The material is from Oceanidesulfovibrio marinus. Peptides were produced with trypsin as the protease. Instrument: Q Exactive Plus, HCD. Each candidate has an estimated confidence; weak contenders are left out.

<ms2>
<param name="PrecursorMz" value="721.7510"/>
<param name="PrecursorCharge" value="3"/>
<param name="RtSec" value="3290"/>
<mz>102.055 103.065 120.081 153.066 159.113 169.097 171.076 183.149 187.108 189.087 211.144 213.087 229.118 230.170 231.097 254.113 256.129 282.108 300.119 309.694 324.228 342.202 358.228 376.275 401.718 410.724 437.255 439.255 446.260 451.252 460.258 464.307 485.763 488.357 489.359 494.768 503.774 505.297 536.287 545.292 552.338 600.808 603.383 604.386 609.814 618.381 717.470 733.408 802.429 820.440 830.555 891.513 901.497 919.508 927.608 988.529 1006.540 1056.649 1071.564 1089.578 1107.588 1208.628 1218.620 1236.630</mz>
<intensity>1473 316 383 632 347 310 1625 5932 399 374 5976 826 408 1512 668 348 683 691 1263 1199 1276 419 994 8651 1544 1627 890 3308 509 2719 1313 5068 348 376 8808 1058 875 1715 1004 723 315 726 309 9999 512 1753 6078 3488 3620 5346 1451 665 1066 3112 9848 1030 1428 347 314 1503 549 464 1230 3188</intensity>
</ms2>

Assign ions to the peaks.
102.06  immonium E
120.08  immonium F
159.11  int. SV-CO
169.10  int. SV-H2O
171.08  int. ST-H2O
183.15  int. PL-CO
187.11  int. SV
189.09  int. ST
211.14  int. PL
213.09  int. TE-H2O
229.12  int. LD
230.17  whole tag
231.10  int. TE
324.23  int. PLL
342.20  int. LLD
358.23  b1
376.28  y1
439.26  int. PLLD
464.31  y6²⁺
489.36  y2
505.30  b2
552.34  int. PLLDI
604.39  y3
618.38  b3
717.47  y4
733.41  b4
802.43  b5-H2O
820.44  b5
830.56  y5
891.51  a6
901.50  b6-H2O
919.51  b6
927.61  y6
988.53  b7-H2O
1006.54  b7
1056.65  y7
1089.58  b8-H2O
1107.59  b8
1208.63  a9
1218.62  b9-H2O
1236.63  b9

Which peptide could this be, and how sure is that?
[+229.1629]-QFLDSVSTEPLLDIK[+229.1629]
Confidence: 99%

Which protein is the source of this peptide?
HlyD family efflux transporter periplasmic adaptor subunit (DQK91_13225, A0A6P1ZES9), residues 151 to 165.

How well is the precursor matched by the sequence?
By calculation the m/z is 721.7486, which means an error of +3.3 ppm.